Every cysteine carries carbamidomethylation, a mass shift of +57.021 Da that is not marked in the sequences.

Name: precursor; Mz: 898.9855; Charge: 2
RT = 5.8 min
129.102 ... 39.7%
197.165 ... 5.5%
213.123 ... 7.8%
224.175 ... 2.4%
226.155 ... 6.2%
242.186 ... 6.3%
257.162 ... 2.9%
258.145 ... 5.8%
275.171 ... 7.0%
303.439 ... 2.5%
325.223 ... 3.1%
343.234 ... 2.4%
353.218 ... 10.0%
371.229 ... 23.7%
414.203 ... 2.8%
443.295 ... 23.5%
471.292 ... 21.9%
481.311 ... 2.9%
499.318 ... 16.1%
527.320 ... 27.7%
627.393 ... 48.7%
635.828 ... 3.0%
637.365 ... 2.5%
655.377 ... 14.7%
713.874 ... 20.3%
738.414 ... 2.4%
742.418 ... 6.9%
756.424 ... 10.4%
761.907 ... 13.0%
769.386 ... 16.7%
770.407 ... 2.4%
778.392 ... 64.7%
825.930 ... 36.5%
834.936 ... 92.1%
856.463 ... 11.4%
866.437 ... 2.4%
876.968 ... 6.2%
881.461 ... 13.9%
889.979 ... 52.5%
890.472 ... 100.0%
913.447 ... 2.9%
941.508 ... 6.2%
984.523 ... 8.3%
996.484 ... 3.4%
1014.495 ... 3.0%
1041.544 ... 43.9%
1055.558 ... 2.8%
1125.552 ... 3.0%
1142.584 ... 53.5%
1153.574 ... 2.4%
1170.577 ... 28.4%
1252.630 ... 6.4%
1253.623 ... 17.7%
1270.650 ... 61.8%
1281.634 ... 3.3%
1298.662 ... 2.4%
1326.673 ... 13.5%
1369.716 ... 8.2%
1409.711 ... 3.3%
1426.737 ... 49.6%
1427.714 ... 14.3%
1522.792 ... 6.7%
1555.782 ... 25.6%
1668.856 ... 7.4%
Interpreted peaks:
- 129.102: y1-H2O
- 224.175: b2-H2O
- 242.186: b2
- 257.162: y2-H2O
- 258.145: y2-NH3
- 275.171: y2
- 343.234: a3
- 353.218: b3-H2O
- 371.229: b3
- 471.292: y4
- 527.320: b5
- 627.393: y5
- 635.828: y11²⁺
- 637.365: b6-H2O
- 655.377: b6
- 713.874: y13²⁺
- 738.414: b7-H2O
- 742.418: y6
- 756.424: b7
- 761.907: b14²⁺
- 769.386: y14-H2O²⁺
- 778.392: y14²⁺
- 825.930: b15²⁺
- 834.936: y15²⁺
- 856.463: y7
- 889.979: precursor-H2O²⁺
- 890.472: precursor-NH3²⁺
- 941.508: b9
- 984.523: y8
- 1041.544: y9
- 1142.584: y10
- 1170.577: b11
- 1252.630: y11-H2O
- 1253.623: y11-NH3
- 1270.650: y11
- 1326.673: b12
- 1369.716: y12
- 1409.711: y13-NH3
- 1426.737: y13
- 1522.792: b14
- 1555.782: y14
- 1668.856: y15
Ranked matches:
- KIEGVQTGQNDRPVQK [confident]
PTMs: none | Precursor error: +1.3 ppm | Share of listed intensity explained: 88% | Cleavages seen: 14 of 15 | Measured neutral mass: 1795.956 Da

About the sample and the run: Enzyme used for proteolysis: trypsin. Fragment ions were generated by HCD.